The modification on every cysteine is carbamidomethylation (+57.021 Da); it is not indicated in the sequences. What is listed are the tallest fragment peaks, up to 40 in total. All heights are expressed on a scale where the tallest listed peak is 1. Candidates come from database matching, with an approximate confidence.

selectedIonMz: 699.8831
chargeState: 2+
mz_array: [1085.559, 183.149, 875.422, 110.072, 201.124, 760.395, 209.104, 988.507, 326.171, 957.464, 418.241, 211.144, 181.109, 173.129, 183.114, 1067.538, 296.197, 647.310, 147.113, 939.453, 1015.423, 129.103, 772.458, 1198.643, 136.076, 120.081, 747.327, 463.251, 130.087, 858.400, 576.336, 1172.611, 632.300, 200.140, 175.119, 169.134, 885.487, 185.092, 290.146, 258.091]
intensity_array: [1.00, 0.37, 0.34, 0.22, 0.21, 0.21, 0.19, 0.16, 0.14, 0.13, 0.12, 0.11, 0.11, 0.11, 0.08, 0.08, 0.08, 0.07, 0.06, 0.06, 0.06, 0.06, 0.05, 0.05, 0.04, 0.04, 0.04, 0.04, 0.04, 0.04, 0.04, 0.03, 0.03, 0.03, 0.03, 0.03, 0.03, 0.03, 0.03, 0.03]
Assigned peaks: y9 (1085.559) | int. IP-CO (183.149) | y7 (875.422) | b2 (201.124) | y6 (760.395) | y8 (988.507) | int. PID (326.171) | y3 (418.241) | int. IP (211.144) | a2 (173.129) | b2-H2O (183.114) | b3-H2O (296.197) | y5 (647.310) | y1 (147.113) | y1-H2O (129.103) | y10 (1198.643) | y1-NH3 (130.087) | y7-NH3 (858.400)
Interpretation: ISIPIDLNDRDK - 99%
Mods: none | Formula: C60H103N17O21 | Explained intensity: 70% | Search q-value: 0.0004 | From protein: T-complex protein 1 subunit gamma (LOC118274007, A0A2H1VVJ7) | Residues: 141-152 | Neutral mass: 1397.752 Da

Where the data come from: Species in the dataset: Spodoptera frugiperda and Trichoplusia ni. Recorded for this sample: strain: Sf21; material: cells; extract: tryptic peptides, high pH reversed-phase prefractionated; method: MaxQuant Andromeda peak list, HCD FTMS. The protein sample was treated with trypsin for digestion. These are deconvoluted peaks, so an ion of higher charge, the precursor included, can appear at its 1+ m/z.